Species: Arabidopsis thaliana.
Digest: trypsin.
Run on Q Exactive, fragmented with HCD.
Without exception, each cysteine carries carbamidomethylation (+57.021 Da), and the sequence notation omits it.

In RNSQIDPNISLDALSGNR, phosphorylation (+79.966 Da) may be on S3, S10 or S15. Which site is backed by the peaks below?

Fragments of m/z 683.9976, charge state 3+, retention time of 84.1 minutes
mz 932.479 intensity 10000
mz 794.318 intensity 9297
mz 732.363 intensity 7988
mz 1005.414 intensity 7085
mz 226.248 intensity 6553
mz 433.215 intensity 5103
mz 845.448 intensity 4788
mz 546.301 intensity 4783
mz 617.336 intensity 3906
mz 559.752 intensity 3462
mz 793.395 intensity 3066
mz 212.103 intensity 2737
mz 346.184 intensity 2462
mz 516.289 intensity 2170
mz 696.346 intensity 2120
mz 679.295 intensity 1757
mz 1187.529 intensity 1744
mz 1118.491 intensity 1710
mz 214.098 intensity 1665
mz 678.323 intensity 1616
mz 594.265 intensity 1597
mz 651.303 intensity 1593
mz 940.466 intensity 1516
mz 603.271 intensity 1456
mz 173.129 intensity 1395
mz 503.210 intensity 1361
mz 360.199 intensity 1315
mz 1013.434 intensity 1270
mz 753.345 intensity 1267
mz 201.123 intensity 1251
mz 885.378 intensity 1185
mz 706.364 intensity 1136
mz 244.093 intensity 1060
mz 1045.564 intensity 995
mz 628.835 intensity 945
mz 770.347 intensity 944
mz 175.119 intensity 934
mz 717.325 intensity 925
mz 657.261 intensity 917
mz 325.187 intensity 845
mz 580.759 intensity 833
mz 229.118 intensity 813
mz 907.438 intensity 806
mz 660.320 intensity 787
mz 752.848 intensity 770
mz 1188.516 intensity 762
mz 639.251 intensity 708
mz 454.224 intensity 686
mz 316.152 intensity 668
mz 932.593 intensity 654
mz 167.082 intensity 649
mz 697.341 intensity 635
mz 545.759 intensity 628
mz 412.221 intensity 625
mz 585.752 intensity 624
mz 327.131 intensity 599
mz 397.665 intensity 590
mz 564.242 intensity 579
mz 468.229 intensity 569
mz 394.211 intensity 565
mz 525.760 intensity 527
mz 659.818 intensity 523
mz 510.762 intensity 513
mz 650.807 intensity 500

The observation of b6 at 794.318, y9 at 932.479 and b8 at 1005.414 is consistent with S3 and inconsistent with S10. Evidence: y7 at 732.363, y9 at 932.479 and b8 at 1005.414. Fits S3. Does not fit S15. The modification lies on S3, hence RNS(ph)QIDPNISLDALSGNR.

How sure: 99%
Explained peaks: y1 +R (175.119), y3 +GN (346.184), y4 +S (433.215), y5 +L (546.301), y6 +A (617.336), y7 +D (732.363), y8 +L (845.448), y9 +S (932.479), y10 +I (1045.564), y12²⁺ +PN (628.835), b5 (679.295), b6 +D (794.318), b6²⁺ (397.665), b8 +PN (1005.414), b8²⁺ (503.210), b9 +I (1118.491), b9²⁺ (559.752), b10²⁺ +S (603.271), b11²⁺ +L (659.818), b12²⁺ +D (717.325), b13²⁺ +A (752.848), b4-H3PO4 (468.229), b6-H3PO4 (696.346), b7-H3PO4 (793.395), b8-H3PO4 (907.438), b8-H3PO4²⁺ (454.224), b9-H3PO4²⁺ (510.762), b10-H2O (1187.529), b10-NH3 (1188.516), b10-H2O²⁺ (594.265), b11-H2O²⁺ (650.807), b11-NH3²⁺ (651.303), prec-NH3³⁺ (678.323), internal IS-CO (173.129), internal IS (201.123), internal PN (212.103), internal ID (229.118), internal SLD (316.152), internal PNI (325.187), internal DPN (327.131), internal PNIS (412.221), b11²⁺ M+1 (660.320), b13²⁺ M+1 (753.345)